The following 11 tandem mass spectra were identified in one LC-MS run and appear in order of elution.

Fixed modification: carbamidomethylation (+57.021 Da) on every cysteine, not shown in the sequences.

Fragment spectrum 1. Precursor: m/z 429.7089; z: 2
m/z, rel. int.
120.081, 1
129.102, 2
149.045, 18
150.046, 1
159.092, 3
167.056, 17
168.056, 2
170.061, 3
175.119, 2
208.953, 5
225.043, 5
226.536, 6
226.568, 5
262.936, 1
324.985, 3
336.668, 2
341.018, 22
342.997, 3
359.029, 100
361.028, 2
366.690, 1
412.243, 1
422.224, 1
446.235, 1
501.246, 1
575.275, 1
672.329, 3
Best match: WPEAAER (prob. 0.90)
Modified residues: none | Precursor error: +0.1 ppm | Precursor neutral mass: 857.403 Da
Ion assignments: immonium W at 159.092 | y1 at 175.119 | y6++ at 336.668 | y4 at 446.235 | y5 at 575.275 | y6 at 672.329

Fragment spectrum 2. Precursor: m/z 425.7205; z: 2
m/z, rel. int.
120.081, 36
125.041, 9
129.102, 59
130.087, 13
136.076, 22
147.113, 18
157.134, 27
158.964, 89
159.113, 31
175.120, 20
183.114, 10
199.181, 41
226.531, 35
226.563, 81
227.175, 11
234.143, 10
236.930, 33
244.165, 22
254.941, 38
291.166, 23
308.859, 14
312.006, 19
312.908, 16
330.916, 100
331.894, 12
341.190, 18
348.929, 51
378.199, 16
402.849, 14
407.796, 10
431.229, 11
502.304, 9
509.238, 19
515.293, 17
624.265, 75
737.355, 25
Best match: LLDMSGSK (prob. 0.99)
Modified residues: none | Precursor error: -0.2 ppm | Precursor neutral mass: 849.426 Da
Ion assignments: y1-H2O at 129.102 | y1-NH3 at 130.087 | y1 at 147.113 | a2 at 199.181 | b2 at 227.175 | y2 at 234.143 | y3 at 291.166 | y4 at 378.199 | y5 at 509.238 | y6 at 624.265 | y7 at 737.355

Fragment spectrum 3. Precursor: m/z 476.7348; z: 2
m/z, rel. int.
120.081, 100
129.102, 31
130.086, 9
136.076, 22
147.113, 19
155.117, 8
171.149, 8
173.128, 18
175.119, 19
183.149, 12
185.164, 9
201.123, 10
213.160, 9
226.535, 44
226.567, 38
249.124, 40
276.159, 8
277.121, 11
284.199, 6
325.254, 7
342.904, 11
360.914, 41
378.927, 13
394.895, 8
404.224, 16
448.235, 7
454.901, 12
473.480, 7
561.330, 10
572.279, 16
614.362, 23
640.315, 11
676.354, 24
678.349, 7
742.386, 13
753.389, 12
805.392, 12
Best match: FEDLTAEK (prob. 0.99)
Modified residues: none | Precursor error: +0.1 ppm | Precursor neutral mass: 951.455 Da
Ion assignments: immonium F at 120.081 | y1-H2O at 129.102 | y1-NH3 at 130.086 | y1 at 147.113 | a2 at 249.124 | y2 at 276.159 | b2 at 277.121 | y4 at 448.235 | y5 at 561.330 | y6 at 676.354 | y7 at 805.392

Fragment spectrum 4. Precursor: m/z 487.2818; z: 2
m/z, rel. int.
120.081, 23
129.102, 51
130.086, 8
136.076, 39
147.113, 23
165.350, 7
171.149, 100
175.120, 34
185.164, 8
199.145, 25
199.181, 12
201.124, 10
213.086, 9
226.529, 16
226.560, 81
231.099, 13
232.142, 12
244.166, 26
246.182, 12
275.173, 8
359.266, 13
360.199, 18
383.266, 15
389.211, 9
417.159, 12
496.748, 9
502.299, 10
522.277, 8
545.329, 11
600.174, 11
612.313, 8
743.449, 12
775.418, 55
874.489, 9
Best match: VVTEADLVK (prob. 0.99)
Modified residues: none | Precursor error: -0.1 ppm | Precursor neutral mass: 972.549 Da
Ion assignments: y1-H2O at 129.102 | y1-NH3 at 130.086 | y1 at 147.113 | a2 at 171.149 | b2 at 199.145 | y2 at 246.182 | y3 at 359.266 | int TEAD at 417.159 | y5 at 545.329 | y7 at 775.418 | y8 at 874.489

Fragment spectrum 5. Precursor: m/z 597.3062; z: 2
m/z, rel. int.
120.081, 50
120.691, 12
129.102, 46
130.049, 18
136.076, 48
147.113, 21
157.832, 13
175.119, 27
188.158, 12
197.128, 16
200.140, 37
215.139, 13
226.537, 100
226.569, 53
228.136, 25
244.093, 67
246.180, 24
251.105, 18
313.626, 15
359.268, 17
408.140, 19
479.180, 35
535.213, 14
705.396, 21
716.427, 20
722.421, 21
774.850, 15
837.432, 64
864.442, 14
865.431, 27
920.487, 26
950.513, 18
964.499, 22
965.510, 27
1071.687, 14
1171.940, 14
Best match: GGEIDYEAIVK (prob. 0.99)
Modified residues: none | Precursor error: +0.2 ppm | Precursor neutral mass: 1192.598 Da
Ion assignments: y1-H2O at 129.102 | immonium Y at 136.076 | y1 at 147.113 | b3 at 244.093 | y2 at 246.180 | y3 at 359.268 | int DYE at 408.140 | int DYEA at 479.180 | y6 at 722.421 | y7 at 837.432 | y8 at 950.513

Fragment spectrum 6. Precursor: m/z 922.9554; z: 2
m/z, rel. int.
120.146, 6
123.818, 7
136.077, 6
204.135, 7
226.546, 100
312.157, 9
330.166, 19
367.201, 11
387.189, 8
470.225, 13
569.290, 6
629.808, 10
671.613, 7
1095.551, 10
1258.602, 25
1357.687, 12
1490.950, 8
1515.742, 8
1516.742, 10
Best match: [+42.0106]-SSIGTVYTIDRQDYGK (prob. 0.90)
Modified residues: acetylation on the N-terminus | Precursor error: +0.6 ppm | Precursor neutral mass: 1843.896 Da
Ion assignments: immonium Y at 136.077 | y2 at 204.135 | b3-H2O at 312.157 | b3 at 330.166 | y3 at 367.201 | b4 at 387.189 | b5-H2O at 470.225 | b6-H2O at 569.290 | y10++ at 629.808 | y9 at 1095.551 | y10 at 1258.602 | y11 at 1357.687 | y13 at 1515.742 | y13 13C at 1516.742

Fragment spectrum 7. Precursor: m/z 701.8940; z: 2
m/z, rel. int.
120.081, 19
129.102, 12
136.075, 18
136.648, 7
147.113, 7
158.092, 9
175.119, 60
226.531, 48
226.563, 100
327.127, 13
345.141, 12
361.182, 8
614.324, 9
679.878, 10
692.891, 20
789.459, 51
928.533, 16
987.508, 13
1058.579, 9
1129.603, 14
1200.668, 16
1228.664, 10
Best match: [+42.0106]-SNTLRPYLAAVR (prob. 0.99)
Modified residues: acetylation on the N-terminus | Precursor error: +0.4 ppm | Precursor neutral mass: 1401.773 Da
Ion assignments: immonium Y at 136.075 | y1-NH3 at 158.092 | y1 at 175.119 | b3-H2O at 327.127 | b3 at 345.141 | b5 at 614.324 | precursor-H2O++ at 692.891 | y7 at 789.459 | y8-NH3 at 928.533 | b8 at 987.508 | b9 at 1058.579 | b10 at 1129.603 | a11 at 1200.668 | b11 at 1228.664

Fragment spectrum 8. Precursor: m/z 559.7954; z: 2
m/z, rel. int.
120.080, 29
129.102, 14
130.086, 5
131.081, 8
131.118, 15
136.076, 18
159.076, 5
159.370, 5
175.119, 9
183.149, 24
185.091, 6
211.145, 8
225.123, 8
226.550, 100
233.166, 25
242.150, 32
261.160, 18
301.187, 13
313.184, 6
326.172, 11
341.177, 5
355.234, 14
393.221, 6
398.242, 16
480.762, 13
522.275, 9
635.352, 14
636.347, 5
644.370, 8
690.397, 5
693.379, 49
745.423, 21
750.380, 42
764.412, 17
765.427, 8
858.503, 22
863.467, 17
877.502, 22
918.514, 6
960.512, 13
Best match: ASPLDIEAFR (prob. 0.99)
Modified residues: none | Precursor error: -0.5 ppm | Precursor neutral mass: 1117.576 Da
Ion assignments: immonium F at 120.080 | a2 at 131.081 | b2 at 159.076 | y1 at 175.119 | int PLD at 326.172 | y3 at 393.221 | y8++ at 480.762 | y4 at 522.275 | y5 at 635.352 | y6 at 750.380 | y7 at 863.467 | y8 at 960.512

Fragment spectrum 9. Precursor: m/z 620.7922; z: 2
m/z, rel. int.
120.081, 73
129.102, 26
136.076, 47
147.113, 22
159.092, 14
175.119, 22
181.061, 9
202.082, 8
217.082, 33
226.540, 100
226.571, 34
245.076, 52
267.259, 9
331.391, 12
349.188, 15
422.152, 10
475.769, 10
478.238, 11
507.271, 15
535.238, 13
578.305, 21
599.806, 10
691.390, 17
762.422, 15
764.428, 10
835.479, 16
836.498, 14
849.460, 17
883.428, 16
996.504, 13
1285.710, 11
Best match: DELYEEIMAK (prob. 0.90)
Modified residues: none | Precursor error: +0.4 ppm | Precursor neutral mass: 1239.570 Da
Ion assignments: y1-H2O at 129.102 | immonium Y at 136.076 | y1 at 147.113 | a2 at 217.082 | b2 at 245.076 | y3 at 349.188 | int YEE at 422.152 | int ELYE at 535.238 | y7 at 883.428 | y8 at 996.504

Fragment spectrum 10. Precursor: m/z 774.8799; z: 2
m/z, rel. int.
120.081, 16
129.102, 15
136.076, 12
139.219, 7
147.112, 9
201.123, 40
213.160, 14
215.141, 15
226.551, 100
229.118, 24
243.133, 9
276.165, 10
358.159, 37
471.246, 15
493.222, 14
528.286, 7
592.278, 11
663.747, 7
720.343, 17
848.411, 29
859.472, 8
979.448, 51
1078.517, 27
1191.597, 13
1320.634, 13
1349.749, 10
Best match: DIELVMQQVGCTR (prob. 0.99)
Modified residues: only the fixed ones | Precursor error: +1.1 ppm | Precursor neutral mass: 1547.745 Da
Ion assignments: a2 at 201.123 | int LV at 213.160 | int IE-CO at 215.141 | b2 at 229.118 | int IE at 243.133 | y2 at 276.165 | b3 at 358.159 | b4 at 471.246 | y4 at 493.222 | y5 at 592.278 | y6 at 720.343 | y7 at 848.411 | y8 at 979.448 | y9 at 1078.517 | y10 at 1191.597 | y11 at 1320.634

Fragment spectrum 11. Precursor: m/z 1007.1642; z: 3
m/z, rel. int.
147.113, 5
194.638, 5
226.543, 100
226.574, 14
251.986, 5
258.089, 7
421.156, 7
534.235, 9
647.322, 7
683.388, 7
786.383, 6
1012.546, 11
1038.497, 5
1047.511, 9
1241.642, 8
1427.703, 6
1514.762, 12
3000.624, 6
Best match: VPCYLLSVDVMDISGETQTDISHNVVK (prob. 0.90)
Modified residues: only the fixed ones | Precursor error: +1.0 ppm | Precursor neutral mass: 3018.471 Da
Ion assignments: y1 at 147.113 | int PCY at 421.156 | int PCYL at 534.235 | int PCYLL at 647.322 | y6 at 683.388 | y9 at 1012.546 | b9 at 1047.511 | y11 at 1241.642 | y13 at 1427.703 | y14 at 1514.762

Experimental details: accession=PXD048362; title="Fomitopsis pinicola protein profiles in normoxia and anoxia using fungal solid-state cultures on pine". Derived from Fomitopsis pinicola. Protease used: trypsin. Mass spectrometer: Orbitrap Exploris 480.